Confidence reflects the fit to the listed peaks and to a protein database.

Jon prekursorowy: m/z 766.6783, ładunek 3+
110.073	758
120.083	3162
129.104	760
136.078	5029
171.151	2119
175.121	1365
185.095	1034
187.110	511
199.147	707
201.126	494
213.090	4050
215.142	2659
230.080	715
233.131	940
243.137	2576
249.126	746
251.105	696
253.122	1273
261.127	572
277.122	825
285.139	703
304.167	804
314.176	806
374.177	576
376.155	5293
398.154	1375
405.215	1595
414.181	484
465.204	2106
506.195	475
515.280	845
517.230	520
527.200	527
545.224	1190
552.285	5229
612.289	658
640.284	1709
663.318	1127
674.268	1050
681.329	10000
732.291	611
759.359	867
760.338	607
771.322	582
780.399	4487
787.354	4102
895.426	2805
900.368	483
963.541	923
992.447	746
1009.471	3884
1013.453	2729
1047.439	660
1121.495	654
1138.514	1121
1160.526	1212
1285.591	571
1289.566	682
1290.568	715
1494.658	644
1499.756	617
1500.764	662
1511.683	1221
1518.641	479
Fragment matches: immonium H = 110.073; immonium F = 120.083; y1 = 175.121; a2 = 215.142; internal ND = 230.080; b2 = 243.137; internal FT = 249.126; internal EF = 277.122; internal HF = 285.139; y2 = 304.167; b3 = 374.177; internal MEH = 398.154; y3 = 405.215; internal EHF = 414.181; internal FEND = 506.195; internal EMEH = 527.200; internal MEHF = 545.224; y4 = 552.285; a5 = 612.289; b5 = 640.284; y5-18 = 663.318; y5 = 681.329; internal PEFEND = 732.291; a6 = 759.359; y6 = 780.399; b6 = 787.354; y7 = 895.426; y8-17 = 992.447; y8 = 1009.471; b8 = 1013.453; y9-17 = 1121.495; y9 = 1138.514; b9 = 1160.526; y10 = 1285.591; b10 = 1289.566; b10 isotope = 1290.568; y12-17 = 1494.658; y12 = 1511.683; b12 = 1518.641
First choice: IEMEHFPEFENDVEFTER (99%)
Chemical formula: C102H144N24O35S; Calculated mass: 2296.9947 Da; Error: +8.0 ppm; Matched intensity: 67%; Protein: Tyrosine aminotransferase (TAT, P17735); Residues: 378-395; Protein's organism: Homo sapiens; Neutral mass: 2297.013 Da; Order not shown by the fragments: I1-E2, E4-H5, P7-E8

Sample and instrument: Source organism: Homo sapiens. MS2 fragmentation method: HCD.